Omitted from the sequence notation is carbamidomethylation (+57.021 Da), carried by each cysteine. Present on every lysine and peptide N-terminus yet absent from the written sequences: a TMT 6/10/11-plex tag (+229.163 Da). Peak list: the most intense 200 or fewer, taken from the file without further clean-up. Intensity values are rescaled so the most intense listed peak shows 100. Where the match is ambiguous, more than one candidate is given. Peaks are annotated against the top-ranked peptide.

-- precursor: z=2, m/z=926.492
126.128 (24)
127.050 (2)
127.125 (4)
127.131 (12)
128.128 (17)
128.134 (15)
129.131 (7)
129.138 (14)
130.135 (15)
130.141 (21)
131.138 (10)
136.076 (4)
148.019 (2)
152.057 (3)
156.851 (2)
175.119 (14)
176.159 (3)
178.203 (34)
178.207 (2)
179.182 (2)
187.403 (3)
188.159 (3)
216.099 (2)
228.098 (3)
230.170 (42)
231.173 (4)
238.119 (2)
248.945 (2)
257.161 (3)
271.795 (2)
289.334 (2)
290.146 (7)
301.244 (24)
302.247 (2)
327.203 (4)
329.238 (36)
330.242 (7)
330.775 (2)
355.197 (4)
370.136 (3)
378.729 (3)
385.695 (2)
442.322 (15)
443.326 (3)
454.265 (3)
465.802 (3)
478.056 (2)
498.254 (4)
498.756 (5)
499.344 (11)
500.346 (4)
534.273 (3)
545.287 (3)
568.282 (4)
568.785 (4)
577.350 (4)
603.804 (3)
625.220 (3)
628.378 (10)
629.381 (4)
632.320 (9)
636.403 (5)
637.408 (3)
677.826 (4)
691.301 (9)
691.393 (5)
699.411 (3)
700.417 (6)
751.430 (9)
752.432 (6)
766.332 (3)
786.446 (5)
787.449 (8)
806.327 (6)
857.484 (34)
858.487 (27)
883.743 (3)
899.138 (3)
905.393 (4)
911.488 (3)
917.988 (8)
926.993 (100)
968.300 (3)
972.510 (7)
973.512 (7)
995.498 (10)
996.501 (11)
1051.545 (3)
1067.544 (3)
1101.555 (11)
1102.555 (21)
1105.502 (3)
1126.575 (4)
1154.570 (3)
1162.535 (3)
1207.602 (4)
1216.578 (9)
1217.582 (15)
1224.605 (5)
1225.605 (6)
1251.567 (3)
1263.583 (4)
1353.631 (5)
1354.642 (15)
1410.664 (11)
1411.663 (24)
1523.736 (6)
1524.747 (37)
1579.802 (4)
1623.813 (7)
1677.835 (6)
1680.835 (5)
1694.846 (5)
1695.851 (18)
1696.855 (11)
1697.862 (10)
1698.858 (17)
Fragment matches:
175.119 y1 +R
628.378 y6
699.411 y7 +A
786.446 y8 +S
857.484 y9 +A
972.510 y10 +D
1101.555 y11 +E
1216.578 y12 +D
1353.631 y13 +H
1410.664 y14 +G
1523.736 y15 +I
329.238 b1 +V
442.322 b2 +I
499.344 b3 +G
636.403 b4 +H
751.430 b5 +D
995.498 b7 +ED
1224.605 b10 +ASA
257.161 y2-NH3
568.282 b9-H2O²⁺
603.804 b10-H2O²⁺
301.244 a1
355.197 internal-PTGV
454.265 internal-PTGVV
230.170 tag ion
126.128 reporter ion
127.125 reporter ion
127.131 reporter ion
128.128 reporter ion
128.134 reporter ion
129.131 reporter ion
129.138 reporter ion
130.135 reporter ion
130.141 reporter ion
131.138 reporter ion
231.173 tag ion iso1
302.247 a1 iso1
330.242 b1 iso1
443.326 b2 iso1
500.346 b3 iso1
568.785 b9-H2O²⁺ iso1
629.381 y6 iso1
637.408 b4 iso1
752.432 b5 iso1
858.487 y9 iso1
973.512 y10 iso1
996.501 b7 iso1
1225.605 b10 iso1
Best candidate: VIGHDEDASAPTGVVR, probability 99%
Elemental formula: C76[13C]4H131N22[15N]O27
Intensity explained: 50%
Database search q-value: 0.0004

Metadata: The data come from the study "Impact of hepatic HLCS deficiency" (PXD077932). The sample derives from Mus musculus. Sample conditions: run type: fraction series; material: liver; genotype: Hlcs floxed; time: 24 h fasted; tmt mix: eGFP-injected control and iCre-injected Hlcs liver knockout; fraction: 21. The peptides come from proteins digested with trypsin. Instrument: Orbitrap Fusion Lumos, HCD.